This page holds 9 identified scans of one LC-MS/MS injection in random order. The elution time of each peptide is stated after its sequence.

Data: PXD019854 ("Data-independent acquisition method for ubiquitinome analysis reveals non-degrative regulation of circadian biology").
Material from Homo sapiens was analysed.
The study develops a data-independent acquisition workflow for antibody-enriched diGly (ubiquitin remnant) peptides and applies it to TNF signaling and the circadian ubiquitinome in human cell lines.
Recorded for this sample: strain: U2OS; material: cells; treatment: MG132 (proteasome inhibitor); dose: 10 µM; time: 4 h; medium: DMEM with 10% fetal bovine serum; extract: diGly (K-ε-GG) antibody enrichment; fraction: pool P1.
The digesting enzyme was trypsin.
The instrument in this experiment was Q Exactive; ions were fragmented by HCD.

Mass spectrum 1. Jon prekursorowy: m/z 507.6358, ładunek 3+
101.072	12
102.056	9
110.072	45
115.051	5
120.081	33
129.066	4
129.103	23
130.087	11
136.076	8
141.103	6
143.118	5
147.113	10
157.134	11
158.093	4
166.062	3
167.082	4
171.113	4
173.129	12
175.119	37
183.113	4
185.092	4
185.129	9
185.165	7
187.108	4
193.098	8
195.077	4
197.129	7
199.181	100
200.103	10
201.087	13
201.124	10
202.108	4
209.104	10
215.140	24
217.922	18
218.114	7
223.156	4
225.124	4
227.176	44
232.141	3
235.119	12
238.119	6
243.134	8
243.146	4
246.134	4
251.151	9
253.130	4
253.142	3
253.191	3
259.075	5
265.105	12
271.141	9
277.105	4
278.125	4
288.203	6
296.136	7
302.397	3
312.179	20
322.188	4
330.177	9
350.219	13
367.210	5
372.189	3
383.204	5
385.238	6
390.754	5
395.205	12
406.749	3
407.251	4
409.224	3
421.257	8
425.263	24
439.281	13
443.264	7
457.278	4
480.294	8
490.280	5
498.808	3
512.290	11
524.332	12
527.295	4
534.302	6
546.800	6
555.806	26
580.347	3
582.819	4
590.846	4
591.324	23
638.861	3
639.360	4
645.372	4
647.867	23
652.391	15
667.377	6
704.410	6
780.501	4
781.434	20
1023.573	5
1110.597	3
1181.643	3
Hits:
- LLLASK[+114.0429]EQVLHR, 99%
Annotation: 101.07 Q immonium | 102.06 E immonium | 110.07 H immonium | 157.13 int. LA-28 | 158.09 y1-17 | 175.12 y1 | 185.13 int. LA | 199.18 a2 | 223.16 int. LH-28 | 227.18 b2 | 251.15 int. LH | 312.18 y2 | 330.18 int. SK[+114.0429] | 350.22 int. VLH | 372.19 int. K[+114.0429]E | 407.25 y3-18 | 425.26 y3 | 490.28 b8-18^2 | 512.29 y7^2 | 524.33 y4 | 546.80 y8-18^2 | 555.81 y8^2 | 591.32 y9^2 | 638.86 y10-18^2 | 639.36 y10-17^2 | 647.87 y10^2 | 652.39 y5 | 704.41 y11^2 | 781.43 y6 | 1023.57 y7 | 1110.60 y8 | 1181.64 y9
RT: 55.7 min

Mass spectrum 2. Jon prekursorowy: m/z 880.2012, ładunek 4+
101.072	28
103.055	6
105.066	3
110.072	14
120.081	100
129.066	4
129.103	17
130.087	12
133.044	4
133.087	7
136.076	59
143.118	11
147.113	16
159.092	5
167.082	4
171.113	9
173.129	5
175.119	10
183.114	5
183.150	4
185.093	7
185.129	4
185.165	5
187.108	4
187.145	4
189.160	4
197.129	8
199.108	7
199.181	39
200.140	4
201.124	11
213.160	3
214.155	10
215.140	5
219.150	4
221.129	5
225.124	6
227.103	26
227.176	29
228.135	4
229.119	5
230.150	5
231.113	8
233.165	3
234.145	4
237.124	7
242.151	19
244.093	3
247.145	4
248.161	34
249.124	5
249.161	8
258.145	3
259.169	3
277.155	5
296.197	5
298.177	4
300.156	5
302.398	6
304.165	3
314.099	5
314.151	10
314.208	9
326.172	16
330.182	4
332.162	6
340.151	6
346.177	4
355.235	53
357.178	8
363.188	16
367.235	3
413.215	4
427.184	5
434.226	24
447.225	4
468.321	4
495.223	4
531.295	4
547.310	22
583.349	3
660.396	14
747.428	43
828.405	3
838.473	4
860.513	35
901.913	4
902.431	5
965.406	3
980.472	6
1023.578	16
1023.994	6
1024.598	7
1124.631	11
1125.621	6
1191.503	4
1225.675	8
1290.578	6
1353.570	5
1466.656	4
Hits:
- ILQIDSSVSFNTSHGSFPEVFTTYISLLADTK, 99%
Annotation: 101.07 Q immonium | 110.07 H immonium | 120.08 F immonium | 129.10 y1-18 | 130.09 y1-17 | 136.08 Y immonium | 147.11 y1 | 173.13 int. IS-28 | 183.11 int. IS-18 | 185.13 int. LA | 187.11 int. SV | 199.11 int. PE-28 | 199.18 a2 | 201.12 int. IS | 214.16 int. LQ-28 | 219.15 int. VF-28 | 221.13 int. FT-28 | 227.10 int. PE | 227.18 b2 | 229.12 int. ID | 230.15 y2-18 | 231.11 int. FT-18 | 242.15 int. LQ | 247.15 int. VF | 248.16 y2 | 249.12 int. FT | 249.16 int. YI-28 | 277.16 int. YI | 296.20 int. ISL-18 | 300.16 int. LAD | 314.15 int. SFP-18 | 314.21 int. ISL | 326.17 int. PEV | 332.16 int. SFP | 355.24 b3 | 357.18 int. QID | 363.19 y3 | 434.23 y4 | 468.32 b4 | 547.31 y5 | 583.35 b5 | 660.40 y6 | 747.43 y7 | 828.41 b16-18^2 | 838.47 b8-18 | 860.51 y8 | 902.43 b17-17^2 | 1023.58 y9 | 1023.99 b19^2 | 1124.63 y10 | 1225.68 y11
RT: 107.6 min

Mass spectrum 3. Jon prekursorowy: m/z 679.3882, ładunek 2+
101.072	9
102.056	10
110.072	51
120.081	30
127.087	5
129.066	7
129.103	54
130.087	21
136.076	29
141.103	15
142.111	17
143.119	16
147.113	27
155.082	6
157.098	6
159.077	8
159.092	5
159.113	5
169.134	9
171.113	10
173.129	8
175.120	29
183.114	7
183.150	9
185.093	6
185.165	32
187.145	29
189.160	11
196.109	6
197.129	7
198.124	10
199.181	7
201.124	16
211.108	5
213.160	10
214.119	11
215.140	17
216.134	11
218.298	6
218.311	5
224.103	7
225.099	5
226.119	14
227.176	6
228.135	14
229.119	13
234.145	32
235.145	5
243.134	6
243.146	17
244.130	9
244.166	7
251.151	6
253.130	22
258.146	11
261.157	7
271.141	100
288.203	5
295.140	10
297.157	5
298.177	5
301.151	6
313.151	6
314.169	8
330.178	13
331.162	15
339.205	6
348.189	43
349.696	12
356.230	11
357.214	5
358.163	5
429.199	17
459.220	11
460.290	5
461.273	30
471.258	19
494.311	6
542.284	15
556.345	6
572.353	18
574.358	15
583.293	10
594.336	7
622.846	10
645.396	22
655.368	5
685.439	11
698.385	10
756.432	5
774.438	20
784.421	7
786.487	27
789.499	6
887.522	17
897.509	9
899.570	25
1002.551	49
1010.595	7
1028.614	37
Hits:
- LK[+114.0429]DLEALLNSK, 99%
Annotation: 102.06 E immonium | 129.10 y1-18 | 130.09 y1-17 | 147.11 y1 | 216.13 y2-18 | 234.15 y2 | 314.17 int. LEA | 330.18 y3-18 | 331.16 y3-17 | 339.21 b2-17 | 348.19 y3 | 356.23 b2 | 358.16 int. DLE | 429.20 int. DLEA | 461.27 y4 | 471.26 b3 | 556.35 y5-18 | 574.36 y5 | 622.85 y10^2 | 645.40 y6 | 756.43 y7-18 | 774.44 y7 | 784.42 b6 | 887.52 y8 | 897.51 b7 | 1002.55 y9 | 1010.60 b8
RT: 71.3 min

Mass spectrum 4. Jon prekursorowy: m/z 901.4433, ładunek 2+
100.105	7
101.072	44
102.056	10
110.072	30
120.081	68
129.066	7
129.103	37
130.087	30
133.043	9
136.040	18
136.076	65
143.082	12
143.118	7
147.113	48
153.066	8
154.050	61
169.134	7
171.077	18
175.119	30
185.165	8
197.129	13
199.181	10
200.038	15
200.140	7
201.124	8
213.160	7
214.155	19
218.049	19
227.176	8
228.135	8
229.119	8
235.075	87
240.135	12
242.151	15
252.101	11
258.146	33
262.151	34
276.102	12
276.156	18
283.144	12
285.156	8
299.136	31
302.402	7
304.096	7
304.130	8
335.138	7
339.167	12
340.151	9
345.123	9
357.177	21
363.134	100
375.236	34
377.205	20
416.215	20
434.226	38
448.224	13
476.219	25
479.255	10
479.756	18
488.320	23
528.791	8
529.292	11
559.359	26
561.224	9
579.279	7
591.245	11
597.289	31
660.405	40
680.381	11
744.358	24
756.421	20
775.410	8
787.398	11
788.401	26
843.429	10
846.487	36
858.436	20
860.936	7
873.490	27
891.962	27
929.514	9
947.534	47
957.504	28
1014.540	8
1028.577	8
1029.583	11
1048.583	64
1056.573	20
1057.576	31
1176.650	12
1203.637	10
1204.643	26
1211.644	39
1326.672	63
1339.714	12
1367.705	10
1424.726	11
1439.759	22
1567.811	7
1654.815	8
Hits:
- SM[+15.9949]QLDYTTWTALLSR, 99%
Annotation: 101.07 Q immonium | 136.08 Y immonium | 171.08 b2-64 | 175.12 y1 | 235.08 b2 | 262.15 y2 | 299.14 b3-64 | 335.14 a3 | 345.12 b3-18 | 357.18 int. QLD | 363.13 b3 | 375.24 y3 | 448.22 a4 | 476.22 b4 | 488.32 y4 | 559.36 y5 | 591.25 b5 | 660.41 y6 | 775.41 y13-18^2 | 846.49 y7 | 929.51 y8-18 | 947.53 y8 | 1048.58 y9 | 1211.64 y10 | 1326.67 y11 | 1439.76 y12 | 1567.81 y13
RT: 88.1 min

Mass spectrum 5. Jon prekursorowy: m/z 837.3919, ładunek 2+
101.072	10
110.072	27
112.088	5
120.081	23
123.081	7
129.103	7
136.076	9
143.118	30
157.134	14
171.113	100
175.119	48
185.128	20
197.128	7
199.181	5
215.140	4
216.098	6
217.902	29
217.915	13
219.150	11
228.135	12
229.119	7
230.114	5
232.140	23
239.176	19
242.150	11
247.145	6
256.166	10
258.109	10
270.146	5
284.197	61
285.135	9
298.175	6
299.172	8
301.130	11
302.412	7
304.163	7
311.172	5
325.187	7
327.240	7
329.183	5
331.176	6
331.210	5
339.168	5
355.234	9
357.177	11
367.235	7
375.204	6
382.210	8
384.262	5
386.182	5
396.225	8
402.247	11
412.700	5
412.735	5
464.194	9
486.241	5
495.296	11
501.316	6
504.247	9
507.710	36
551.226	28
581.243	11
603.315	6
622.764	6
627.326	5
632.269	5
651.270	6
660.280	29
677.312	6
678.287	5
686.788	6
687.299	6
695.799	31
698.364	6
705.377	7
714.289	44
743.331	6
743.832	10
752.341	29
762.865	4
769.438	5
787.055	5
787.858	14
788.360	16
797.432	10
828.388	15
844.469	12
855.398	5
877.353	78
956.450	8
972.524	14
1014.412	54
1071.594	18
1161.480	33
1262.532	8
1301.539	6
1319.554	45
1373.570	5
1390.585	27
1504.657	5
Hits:
- VALAGTFHYYSC[+57.0215]ER, 99%
Annotation: 110.07 H immonium | 112.09 R-17 immonium | 120.08 F immonium | 136.08 Y immonium | 143.12 a2 | 157.13 int. AL-28 | 171.11 b2 | 175.12 y1 | 185.13 int. AL | 230.11 int. AGT | 242.15 int. LAG | 256.17 int. ALA | 284.20 b3 | 285.14 int. FH | 301.13 int. HY | 304.16 y2 | 327.24 a4 | 355.23 b4 | 386.18 int. TFH | 464.19 y3 | 495.30 b6-18 | 507.71 y7^2 | 551.23 y4 | 581.24 y8^2 | 622.76 y9-18^2 | 651.27 y10-18^2 | 660.28 y10^2 | 686.79 y11-18^2 | 695.80 y11^2 | 714.29 y5 | 743.33 y12-18^2 | 743.83 y12-17^2 | 752.34 y12^2 | 769.44 a8 | 787.86 y13^2 | 788.36 y13^2 13C | 797.43 b8 | 828.39 p-18^2 | 877.35 y6 | 1014.41 y7 | 1161.48 y8 | 1262.53 y9 | 1301.54 y10-18 | 1319.55 y10 | 1373.57 y11-17 | 1390.59 y11
RT: 61.1 min

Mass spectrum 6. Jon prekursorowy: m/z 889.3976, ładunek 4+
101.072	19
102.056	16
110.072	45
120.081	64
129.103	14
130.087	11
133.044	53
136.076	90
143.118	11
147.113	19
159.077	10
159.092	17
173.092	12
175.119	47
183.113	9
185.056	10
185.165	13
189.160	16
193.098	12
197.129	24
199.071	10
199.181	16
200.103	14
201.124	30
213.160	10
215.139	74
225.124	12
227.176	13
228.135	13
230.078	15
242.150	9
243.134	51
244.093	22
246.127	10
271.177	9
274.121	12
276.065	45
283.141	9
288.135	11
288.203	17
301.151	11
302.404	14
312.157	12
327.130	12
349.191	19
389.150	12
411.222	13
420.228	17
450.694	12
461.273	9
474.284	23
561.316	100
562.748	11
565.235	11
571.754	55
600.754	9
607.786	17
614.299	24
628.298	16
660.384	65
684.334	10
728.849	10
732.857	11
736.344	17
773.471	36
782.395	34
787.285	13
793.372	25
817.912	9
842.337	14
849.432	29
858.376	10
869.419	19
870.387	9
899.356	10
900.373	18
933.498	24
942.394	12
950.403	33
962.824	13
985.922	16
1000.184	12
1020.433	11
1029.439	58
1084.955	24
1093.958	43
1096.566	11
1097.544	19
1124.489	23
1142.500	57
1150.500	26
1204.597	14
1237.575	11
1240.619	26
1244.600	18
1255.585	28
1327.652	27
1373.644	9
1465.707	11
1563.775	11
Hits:
- ELLC[+57.0215]HTLC[+57.0215]DILESAC[+57.0215]C[+57.0215]DHSGSYC[+57.0215]LVSWLR, 99%
Annotation: 102.06 a1 | 110.07 H immonium | 133.04 C(cam) immonium | 136.08 Y immonium | 159.08 int. SA | 159.09 W immonium | 175.12 y1 | 185.17 int. LV-28 | 199.18 int. LL-28 | 213.16 int. LV | 215.14 a2 | 225.12 b2-18 | 227.18 int. LL | 243.13 b2 | 246.13 int. LC[+57.0215]-28 | 271.18 y2-17 | 274.12 int. LC[+57.0215] | 276.07 int. C[+57.0215]D | 288.20 y2 | 389.15 int. LC[+57.0215]D | 474.28 y3 | 561.32 y4 | 562.75 b9-18^2 | 571.75 b9^2 | 628.30 b10^2 | 660.38 y5 | 732.86 y12^2 | 736.34 b6-18 | 773.47 y6 | 849.43 b7-18 | 870.39 y14^2 | 933.50 y7 | 950.40 y15^2 | 985.92 y16^2 | 1020.43 y17-18^2 | 1029.44 y17^2 | 1084.96 y18-18^2 | 1093.96 y18^2 | 1096.57 y8 | 1124.49 b9-18 | 1142.50 b9 | 1150.50 y19^2 | 1237.58 b10-18 | 1240.62 y10 | 1255.59 b10 | 1327.65 y11
RT: 99.1 min

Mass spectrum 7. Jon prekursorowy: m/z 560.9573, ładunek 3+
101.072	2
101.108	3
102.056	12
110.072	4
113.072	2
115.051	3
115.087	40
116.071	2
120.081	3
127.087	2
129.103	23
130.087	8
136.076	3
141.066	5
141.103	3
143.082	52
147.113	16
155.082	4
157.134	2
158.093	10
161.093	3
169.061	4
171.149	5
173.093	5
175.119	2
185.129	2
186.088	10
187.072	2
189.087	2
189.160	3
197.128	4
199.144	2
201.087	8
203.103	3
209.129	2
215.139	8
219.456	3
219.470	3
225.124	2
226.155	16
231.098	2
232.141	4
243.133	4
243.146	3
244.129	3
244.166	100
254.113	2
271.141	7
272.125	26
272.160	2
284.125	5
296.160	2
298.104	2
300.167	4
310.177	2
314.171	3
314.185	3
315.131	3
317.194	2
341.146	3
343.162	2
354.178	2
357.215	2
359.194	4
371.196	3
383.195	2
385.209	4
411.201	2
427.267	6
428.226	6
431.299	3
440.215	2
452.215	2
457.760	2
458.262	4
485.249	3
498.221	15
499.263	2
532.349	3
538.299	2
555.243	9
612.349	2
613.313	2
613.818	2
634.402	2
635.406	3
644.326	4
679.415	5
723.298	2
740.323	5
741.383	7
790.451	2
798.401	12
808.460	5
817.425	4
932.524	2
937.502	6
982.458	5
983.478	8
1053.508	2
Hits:
- AAELAK[+114.0429]GQGPGEVDPK, 99%
Annotation: 101.07 Q immonium | 101.11 K immonium | 102.06 E immonium | 115.09 a2 | 127.09 int. GP-28 | 129.10 y1-18 | 130.09 y1-17 | 143.08 b2 | 147.11 y1 | 155.08 int. GP | 157.13 int. LA-28 | 158.09 int. GQ-28 | 169.06 int. GE-18 | 173.09 int. AE-28 | 185.13 int. LA | 186.09 int. GQ | 187.07 int. GE | 201.09 int. AE | 215.14 int. EL-28 | 225.12 int. EL-18 | 226.16 y2-18 | 243.13 int. EL | 244.13 a3 | 244.17 y2 | 254.11 b3-18 | 272.13 b3 | 284.13 int. PGE | 296.16 int. AEL-18 | 300.17 int. K[+114.0429]G | 314.17 int. AEL | 314.19 int. AK[+114.0429] | 341.15 int. GPGE | 357.22 a4 | 359.19 y3 | 371.20 y7^2 | 383.20 int. PGEV | 385.21 b4 | 427.27 int. LAK[+114.0429] | 428.23 int. K[+114.0429]GQ | 458.26 y4 | 485.25 int. K[+114.0429]GQG | 498.22 int. PGEVD | 499.26 int. AK[+114.0429]GQ | 613.31 y11^2 | 613.82 y11^2 13C | 644.33 y6 | 741.38 y7 | 798.40 y8 | 983.48 y10
RT: 31.0 min

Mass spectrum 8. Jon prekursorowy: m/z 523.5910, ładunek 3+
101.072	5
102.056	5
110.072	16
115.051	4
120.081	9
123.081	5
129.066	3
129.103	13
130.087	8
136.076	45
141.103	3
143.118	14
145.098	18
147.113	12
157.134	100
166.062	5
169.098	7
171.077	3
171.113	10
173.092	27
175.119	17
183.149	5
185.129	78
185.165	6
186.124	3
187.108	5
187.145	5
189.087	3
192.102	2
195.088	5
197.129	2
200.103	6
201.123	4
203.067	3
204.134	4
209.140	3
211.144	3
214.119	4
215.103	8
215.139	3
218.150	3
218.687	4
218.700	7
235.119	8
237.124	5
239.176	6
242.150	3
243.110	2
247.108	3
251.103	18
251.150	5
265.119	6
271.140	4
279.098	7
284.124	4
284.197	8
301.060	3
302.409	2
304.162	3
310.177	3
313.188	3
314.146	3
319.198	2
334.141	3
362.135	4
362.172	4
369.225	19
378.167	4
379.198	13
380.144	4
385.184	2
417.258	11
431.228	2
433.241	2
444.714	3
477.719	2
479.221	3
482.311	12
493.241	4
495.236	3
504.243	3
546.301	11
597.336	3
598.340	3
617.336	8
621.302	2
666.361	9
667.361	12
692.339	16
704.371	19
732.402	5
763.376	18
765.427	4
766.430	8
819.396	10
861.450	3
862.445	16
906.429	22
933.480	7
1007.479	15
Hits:
- ALVDYTSDSAEK[+114.0429]R, 99%
Annotation: 102.06 E immonium | 136.08 Y immonium | 157.13 a2 | 175.12 y1 | 185.13 b2 | 284.20 b3 | 362.14 int. DYT-18 | 378.17 int. VDY | 380.14 int. DYT | 417.26 y2 | 444.71 y7-18^2 | 495.24 y8-18^2 | 504.24 y8^2 | 546.30 y3 | 617.34 y4 | 704.37 y5 | 819.40 y6 | 906.43 y7 | 1007.48 y8
RT: 34.2 min

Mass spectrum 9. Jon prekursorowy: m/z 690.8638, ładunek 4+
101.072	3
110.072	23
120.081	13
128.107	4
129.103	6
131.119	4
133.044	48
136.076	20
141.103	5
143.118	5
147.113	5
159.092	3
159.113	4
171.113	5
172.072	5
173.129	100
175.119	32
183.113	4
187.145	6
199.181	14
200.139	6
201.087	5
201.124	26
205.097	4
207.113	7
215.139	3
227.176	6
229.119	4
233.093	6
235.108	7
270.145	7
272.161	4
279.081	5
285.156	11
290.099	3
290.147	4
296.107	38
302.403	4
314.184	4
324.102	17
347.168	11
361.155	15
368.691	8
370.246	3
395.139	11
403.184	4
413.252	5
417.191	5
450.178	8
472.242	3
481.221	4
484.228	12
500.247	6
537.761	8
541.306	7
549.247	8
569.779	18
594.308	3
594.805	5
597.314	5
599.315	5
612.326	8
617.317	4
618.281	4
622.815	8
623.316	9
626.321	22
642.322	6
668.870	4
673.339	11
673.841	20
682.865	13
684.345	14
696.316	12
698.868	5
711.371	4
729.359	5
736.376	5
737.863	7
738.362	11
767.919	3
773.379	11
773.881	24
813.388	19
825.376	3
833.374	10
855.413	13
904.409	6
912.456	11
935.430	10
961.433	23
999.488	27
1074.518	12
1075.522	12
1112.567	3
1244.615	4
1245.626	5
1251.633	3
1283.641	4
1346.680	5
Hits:
- K[+114.0429]AVADHLSSDLILGNISVESLHGDR, 99%
Annotation: 110.07 H immonium | 175.12 y1 | 285.16 int. LGN | 290.10 int. SSD | 290.15 y2 | 314.18 b2 | 347.17 y3 | 368.69 b6^2 | 403.18 int. LSSD | 413.25 b3 | 484.23 y4 | 500.25 y9^2 | 569.78 b10^2 | 597.31 y5 | 599.32 b5 | 617.32 b11-18^2 | 626.32 b11^2 | 642.32 y12^2 | 682.87 b12^2 | 684.35 y6 | 698.87 y13^2 | 736.38 b6 | 767.92 b14^2 | 813.39 y7 | 912.46 y8 | 999.49 y9 | 1112.57 y10 | 1251.63 b11 | 1283.64 y12
RT: 75.8 min